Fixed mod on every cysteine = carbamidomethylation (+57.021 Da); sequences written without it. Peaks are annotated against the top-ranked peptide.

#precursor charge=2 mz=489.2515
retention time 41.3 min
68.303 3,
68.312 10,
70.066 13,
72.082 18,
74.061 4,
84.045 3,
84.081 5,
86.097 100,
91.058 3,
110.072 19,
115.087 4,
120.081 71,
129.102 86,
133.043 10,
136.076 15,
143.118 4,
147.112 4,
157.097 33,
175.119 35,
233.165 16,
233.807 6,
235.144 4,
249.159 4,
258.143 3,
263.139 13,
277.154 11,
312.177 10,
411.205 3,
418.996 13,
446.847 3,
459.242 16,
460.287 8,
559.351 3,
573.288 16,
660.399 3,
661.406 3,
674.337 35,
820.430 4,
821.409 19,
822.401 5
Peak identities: y(1)+ = 175.12, y(2)+ = 312.18, y(3)+ = 459.24, y(4)+ = 573.29, y(5)+ = 674.34, y(6)+ = 821.41, y(6)++ = 411.21, b(1)+ = 157.10, a(1)+ = 129.10, immonium T = 74.06, immonium L/I = 86.10, immonium H = 110.07, immonium F = 120.08
ID: [Carbamyl]-IFTNFHR, probability 0.65; alternatively [Carbamyl]-LFTNFHR, probability 0.35
Neutral mass: 976.488 Da

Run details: The sample is from Homo sapiens. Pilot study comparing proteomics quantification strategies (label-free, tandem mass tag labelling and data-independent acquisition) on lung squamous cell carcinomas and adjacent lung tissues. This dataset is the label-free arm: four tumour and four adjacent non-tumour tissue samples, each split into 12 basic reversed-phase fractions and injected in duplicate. Conditions of this sample: material: lung tissue; clinical group: adjacent non-tumor lung; method: label-free LC-MS/MS, Q Exactive, basic reversed-phase fractionation; fraction: bRPLC fraction 07. Enzymatic digestion was performed using trypsin. Ions fragmented via HCD.